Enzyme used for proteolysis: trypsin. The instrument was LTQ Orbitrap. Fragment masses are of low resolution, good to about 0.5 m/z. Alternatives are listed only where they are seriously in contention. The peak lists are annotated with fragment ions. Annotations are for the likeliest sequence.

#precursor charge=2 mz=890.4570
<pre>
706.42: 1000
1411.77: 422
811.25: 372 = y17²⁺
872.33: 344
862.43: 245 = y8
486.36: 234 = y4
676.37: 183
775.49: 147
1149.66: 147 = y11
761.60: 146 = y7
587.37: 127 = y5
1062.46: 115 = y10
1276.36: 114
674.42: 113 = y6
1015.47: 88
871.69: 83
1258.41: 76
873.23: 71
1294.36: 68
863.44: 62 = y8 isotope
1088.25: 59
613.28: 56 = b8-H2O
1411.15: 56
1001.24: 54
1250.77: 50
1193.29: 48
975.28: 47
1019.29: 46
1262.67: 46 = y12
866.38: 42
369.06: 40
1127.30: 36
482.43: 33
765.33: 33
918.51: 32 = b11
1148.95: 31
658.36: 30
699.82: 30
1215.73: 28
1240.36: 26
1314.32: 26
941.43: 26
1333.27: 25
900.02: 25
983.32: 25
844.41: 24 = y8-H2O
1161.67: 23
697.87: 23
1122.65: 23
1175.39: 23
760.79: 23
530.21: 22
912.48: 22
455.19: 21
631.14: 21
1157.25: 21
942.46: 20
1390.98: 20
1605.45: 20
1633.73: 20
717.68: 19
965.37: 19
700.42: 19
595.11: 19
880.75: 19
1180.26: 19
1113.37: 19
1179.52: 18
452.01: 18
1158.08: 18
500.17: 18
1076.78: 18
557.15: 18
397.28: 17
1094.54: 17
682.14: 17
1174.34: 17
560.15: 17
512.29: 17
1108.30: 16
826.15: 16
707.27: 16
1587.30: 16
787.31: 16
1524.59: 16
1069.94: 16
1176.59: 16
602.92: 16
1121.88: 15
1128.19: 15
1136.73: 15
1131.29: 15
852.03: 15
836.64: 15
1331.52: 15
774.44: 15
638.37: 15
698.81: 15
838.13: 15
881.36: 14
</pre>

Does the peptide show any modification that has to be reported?
Nope.

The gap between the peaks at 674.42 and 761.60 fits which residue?
Taking the difference yields 87.18, in agreement with serine (S), residue mass 87.03.

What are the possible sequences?
ASGSSGALSSLTSSTPLTR (very high, 99%)